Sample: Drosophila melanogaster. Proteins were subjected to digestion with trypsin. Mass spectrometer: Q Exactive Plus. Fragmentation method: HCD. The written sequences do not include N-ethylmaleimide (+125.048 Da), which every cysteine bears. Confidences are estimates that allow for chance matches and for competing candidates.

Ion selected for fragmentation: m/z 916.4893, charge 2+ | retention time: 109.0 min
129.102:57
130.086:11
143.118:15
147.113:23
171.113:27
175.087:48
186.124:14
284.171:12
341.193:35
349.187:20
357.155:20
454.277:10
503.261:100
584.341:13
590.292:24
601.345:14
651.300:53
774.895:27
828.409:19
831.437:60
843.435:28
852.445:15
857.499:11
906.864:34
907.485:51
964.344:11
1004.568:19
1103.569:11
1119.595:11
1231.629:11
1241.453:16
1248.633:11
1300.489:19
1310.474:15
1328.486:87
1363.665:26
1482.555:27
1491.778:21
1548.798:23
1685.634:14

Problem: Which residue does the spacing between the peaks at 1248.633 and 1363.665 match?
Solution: Gap: 115.032 | Match: aspartate (D) | Residue mass: 115.027

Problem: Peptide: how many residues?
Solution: The peptide has 16 residues.

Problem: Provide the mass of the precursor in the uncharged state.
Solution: Evaluating 2 × (m/z − 1.00728) gives 1830.964 Da.

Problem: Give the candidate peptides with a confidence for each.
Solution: AVLGKDEDFKQFIGHK
ID confidence: 0.99

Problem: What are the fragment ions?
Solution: 129.102 (y_1-H2O), 130.086 (y_1-NH3), 143.118 (a_2), 147.113 (y_1), 171.113 (b_2), 186.124 (internal GK), 284.171 (y_2), 341.193 (y_3), 454.277 (y_4), 584.341 (b_6), 601.345 (y_5), 828.409 (b_8), 831.437 (y_14++), 843.435 (b_15++), 857.499 (y_7), 907.485 (prec-H2O++), 1004.568 (y_8), 1103.569 (b_10), 1119.595 (y_9), 1231.629 (b_11), 1248.633 (y_10), 1363.665 (y_11), 1491.778 (b_13), 1548.798 (b_14)

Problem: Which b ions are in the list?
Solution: b2, b6, b8, b10, b11, b13, b14 and b15.